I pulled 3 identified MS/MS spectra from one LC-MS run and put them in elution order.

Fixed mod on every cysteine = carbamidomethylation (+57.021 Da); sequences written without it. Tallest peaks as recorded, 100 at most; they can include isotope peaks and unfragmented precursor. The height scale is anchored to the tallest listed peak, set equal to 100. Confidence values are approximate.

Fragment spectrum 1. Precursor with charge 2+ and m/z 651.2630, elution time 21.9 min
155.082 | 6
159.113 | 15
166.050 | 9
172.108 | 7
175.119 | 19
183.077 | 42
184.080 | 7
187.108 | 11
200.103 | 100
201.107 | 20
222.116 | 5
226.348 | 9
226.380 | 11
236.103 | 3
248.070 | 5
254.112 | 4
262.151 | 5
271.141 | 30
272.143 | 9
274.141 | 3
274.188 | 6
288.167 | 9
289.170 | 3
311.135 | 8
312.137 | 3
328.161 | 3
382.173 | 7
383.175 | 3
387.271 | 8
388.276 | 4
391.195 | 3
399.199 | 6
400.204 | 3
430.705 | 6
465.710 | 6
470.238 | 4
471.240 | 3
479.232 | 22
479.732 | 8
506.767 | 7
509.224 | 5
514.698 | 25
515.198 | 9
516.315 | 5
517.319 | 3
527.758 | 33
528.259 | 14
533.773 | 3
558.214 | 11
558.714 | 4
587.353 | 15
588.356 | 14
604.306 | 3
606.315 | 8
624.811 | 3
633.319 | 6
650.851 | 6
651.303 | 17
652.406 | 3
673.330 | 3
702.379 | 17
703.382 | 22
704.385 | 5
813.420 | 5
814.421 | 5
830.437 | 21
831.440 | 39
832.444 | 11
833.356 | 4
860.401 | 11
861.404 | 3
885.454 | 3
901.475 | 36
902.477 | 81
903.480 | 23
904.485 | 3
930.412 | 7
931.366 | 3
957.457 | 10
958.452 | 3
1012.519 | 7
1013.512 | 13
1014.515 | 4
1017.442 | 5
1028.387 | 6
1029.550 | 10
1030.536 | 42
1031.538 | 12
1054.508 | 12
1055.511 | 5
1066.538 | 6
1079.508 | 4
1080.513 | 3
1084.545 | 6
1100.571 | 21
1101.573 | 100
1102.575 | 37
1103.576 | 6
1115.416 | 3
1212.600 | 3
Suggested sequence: SVSPCS[+79.9663]NVESR 0.90
Theoretical neutral mass: 1300.5119 Da; Precursor mass error: -0.3 ppm
Matched peaks:
a2 159.113
y1 175.119
b2 187.108
y2 262.151
b3 274.141
y3 391.195
y8-H3PO4 2+ 465.710
y9-H3PO4 2+ 509.224
y8 2+ 514.698
y8 2+ M+1 515.198
y9 2+ 558.214
y9 2+ M+1 558.714
y5 604.306
y6-H3PO4 673.330
y7-H3PO4 833.356
y8-H3PO4 930.412
y9-H3PO4 1017.442
y8 1028.387
y9 1115.416

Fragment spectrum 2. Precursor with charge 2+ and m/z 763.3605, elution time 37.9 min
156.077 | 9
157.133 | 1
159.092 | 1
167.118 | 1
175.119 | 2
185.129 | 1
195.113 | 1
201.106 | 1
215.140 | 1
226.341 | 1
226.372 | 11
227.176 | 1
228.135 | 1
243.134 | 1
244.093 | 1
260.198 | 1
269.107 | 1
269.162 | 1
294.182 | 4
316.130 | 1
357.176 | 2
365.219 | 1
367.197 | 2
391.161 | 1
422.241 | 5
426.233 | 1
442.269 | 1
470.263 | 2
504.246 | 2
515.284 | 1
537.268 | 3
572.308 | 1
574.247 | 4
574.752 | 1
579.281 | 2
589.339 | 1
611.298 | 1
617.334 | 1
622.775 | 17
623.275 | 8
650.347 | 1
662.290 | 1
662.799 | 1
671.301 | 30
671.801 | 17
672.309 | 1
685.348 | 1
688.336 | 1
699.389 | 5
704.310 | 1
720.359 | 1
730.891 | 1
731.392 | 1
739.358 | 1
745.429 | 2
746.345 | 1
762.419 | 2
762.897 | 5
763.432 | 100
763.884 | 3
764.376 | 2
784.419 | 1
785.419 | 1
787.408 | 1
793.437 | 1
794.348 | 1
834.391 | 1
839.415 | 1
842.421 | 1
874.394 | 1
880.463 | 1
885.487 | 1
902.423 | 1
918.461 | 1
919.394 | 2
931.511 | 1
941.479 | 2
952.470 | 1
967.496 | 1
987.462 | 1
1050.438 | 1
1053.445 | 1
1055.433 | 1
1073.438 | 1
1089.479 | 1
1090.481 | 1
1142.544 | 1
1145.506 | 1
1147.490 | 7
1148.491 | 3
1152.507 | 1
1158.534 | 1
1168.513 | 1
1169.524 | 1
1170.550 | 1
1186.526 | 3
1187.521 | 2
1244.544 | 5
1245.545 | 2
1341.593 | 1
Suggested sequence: LAPPPMSQSTCSLH 0.99
Theoretical neutral mass: 1524.7065 Da; Precursor mass error: -0.0 ppm
Matched peaks:
y1 156.077
a2 157.133
b2-H2O 167.118
b2 185.129
internal-PP 195.113
y2 269.162
internal-PMS 316.130
y10 2+ 574.247
y10 2+ M+1 574.752
y11 2+ 622.775
y11 2+ M+1 623.275
y12-H2O 2+ 662.290
y12 2+ 671.301
y12 2+ M+1 671.801
y12 2+ M+2 672.309
y6 704.310
y8 919.394
y9 1050.438
y10 1147.490
y10 M+1 1148.491
y11 1244.544
y11 M+1 1245.545
y12 1341.593

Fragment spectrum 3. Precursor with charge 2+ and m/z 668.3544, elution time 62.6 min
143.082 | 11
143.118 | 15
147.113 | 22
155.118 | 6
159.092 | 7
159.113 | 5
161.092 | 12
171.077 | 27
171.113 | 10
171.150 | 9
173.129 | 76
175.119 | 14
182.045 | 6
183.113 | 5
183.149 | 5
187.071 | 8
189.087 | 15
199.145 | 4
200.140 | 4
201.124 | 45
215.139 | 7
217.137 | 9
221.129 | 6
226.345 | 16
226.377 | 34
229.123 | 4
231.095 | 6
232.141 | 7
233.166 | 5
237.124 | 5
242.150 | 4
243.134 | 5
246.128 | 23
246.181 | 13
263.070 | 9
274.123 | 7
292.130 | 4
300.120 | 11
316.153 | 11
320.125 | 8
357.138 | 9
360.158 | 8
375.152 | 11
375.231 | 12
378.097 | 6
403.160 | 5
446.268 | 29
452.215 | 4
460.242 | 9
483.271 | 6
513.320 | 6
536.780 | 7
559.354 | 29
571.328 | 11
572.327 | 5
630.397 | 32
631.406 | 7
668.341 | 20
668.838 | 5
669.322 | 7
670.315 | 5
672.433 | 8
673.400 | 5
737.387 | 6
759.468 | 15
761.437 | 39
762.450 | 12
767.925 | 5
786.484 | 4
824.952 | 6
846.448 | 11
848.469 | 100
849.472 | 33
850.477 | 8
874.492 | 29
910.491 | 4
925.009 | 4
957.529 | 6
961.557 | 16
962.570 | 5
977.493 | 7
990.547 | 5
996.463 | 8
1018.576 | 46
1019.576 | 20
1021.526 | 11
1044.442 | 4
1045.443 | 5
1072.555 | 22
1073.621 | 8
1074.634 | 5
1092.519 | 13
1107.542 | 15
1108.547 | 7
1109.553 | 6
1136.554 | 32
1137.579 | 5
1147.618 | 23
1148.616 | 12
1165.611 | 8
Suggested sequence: STEGLSMALASLR 0.99
Theoretical neutral mass: 1334.6864 Da; Precursor mass error: +5.9 ppm
Matched peaks:
a2 161.092
b2-H2O 171.077
y1 175.119
b2 189.087
b3-H2O 300.120
b4-H2O 357.138
b4 375.152
y3 375.231
y5 559.354
y6 630.397
y6 M+1 631.406
y7 761.437
y8 848.469
y8 M+1 849.472
y8 M+2 850.477
y9 961.557
y10 1018.576
y10 M+1 1019.576
y11 1147.618
y11 M+1 1148.616

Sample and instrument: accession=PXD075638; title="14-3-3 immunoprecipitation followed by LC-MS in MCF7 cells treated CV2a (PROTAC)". Organism: Homo sapiens. Sample details: strain: MCF7; material: cells; extract: pan-14-3-3 immunoprecipitation. Digestion protease: trypsin. MS/MS on Orbitrap Exploris 480, fragmentation by HCD.